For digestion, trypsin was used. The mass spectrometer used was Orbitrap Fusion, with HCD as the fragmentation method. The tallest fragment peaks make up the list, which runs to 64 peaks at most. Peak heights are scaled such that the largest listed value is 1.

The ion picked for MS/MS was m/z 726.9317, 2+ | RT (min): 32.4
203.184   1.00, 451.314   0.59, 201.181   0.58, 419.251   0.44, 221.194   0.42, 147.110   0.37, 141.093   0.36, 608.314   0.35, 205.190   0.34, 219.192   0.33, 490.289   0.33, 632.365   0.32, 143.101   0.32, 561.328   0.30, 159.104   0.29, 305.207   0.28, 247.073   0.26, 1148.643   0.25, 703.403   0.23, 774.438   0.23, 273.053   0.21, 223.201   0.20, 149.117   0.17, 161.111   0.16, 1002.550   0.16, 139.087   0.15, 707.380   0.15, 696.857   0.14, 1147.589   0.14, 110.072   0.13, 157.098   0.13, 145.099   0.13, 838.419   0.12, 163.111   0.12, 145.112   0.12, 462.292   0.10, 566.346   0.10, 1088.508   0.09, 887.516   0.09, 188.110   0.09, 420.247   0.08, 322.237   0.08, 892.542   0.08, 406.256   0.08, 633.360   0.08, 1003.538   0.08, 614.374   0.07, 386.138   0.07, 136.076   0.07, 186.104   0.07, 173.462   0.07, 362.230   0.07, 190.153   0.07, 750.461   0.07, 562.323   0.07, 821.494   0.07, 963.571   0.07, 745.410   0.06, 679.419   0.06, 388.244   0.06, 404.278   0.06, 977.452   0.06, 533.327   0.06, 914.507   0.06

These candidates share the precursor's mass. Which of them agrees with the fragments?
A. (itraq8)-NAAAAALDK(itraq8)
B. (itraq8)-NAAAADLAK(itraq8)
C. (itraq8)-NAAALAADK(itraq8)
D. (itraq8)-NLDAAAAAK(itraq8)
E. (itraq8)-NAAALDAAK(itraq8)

A. For the b and y ions, the match counts are 15 for A, 11 for B, 11 for C, 3 for D and 9 for E.

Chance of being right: 0.99
Ions assigned: y1 at 451.31, y2 at 566.35, y3 at 679.42, y4 at 750.46, y5 at 821.49, y6 at 892.54, y7 at 963.57, b1 at 419.25, b2 at 490.29, b3 at 561.33, b4 at 632.37, b5 at 703.40, b6 at 774.44, b7 at 887.52, b8 at 1002.55, a2 at 462.29, a3 at 533.33